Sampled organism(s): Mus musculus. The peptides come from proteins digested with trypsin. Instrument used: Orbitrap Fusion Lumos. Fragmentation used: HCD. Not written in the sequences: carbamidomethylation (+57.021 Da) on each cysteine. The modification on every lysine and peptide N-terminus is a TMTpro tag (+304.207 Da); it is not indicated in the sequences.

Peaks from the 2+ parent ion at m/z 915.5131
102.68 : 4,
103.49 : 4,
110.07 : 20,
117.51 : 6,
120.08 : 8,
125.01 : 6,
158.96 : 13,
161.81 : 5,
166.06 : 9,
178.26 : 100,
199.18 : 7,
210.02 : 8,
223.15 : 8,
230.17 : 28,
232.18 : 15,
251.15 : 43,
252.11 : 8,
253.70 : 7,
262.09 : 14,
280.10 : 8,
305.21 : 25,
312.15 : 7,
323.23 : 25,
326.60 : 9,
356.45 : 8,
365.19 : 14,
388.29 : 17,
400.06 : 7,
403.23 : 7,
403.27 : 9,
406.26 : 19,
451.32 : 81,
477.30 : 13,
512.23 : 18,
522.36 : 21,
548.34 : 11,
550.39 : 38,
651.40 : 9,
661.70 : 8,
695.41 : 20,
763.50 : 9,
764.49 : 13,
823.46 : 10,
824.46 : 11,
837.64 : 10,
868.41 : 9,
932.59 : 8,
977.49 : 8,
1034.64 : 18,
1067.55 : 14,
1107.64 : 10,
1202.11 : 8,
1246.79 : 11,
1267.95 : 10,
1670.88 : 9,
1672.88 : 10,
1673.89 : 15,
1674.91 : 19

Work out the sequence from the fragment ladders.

Neutral mass 1829.012 Da (precursor m/z 915.5131, 2+).

With water plus a proton (19.018) as the starting point, the y ladder from the C-terminus reads:
y1 451.32: +432.30 = K(+304.21)
y2 522.36: +71.04 = A
y3 651.40: +129.04 = E
y4 764.49: +113.09 = L/I
Going from the last y ion to the whole peptide (MH+): 1065.53 = a gap of unknown composition

The b ions, taken from the N-terminus, build up from a proton (1.007):
b1 406.26: +405.25 = T with the terminal +304.21
b2 477.30: +71.04 = A
b3 548.34: +71.04 = A
b4 695.41: +147.07 = F
b5 823.46: +128.05 = Q

From b 823.46, y 764.49 and the neutral mass: 243.08 = tentatively D + Q, or E + N, order unknown

What the steps support is TAAFQ<gap 243.08>LEAK; they leave the rest open. L stands for leucine or isoleucine, which have the same mass.

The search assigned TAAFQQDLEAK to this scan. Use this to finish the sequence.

- QD: calculated 243.086, observed 243.08
Total: 1829.018 Da calculated, 1829.012 Da from the precursor.

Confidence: 90%
Annotation: 451.32 y1, 522.36 y2, 651.40 y3, 764.49 y4, 406.26 b1, 477.30 b2, 548.34 b3, 695.41 b4, 823.46 b5, 120.08 immonium F, 305.21 tag ion, 824.46 b5 iso1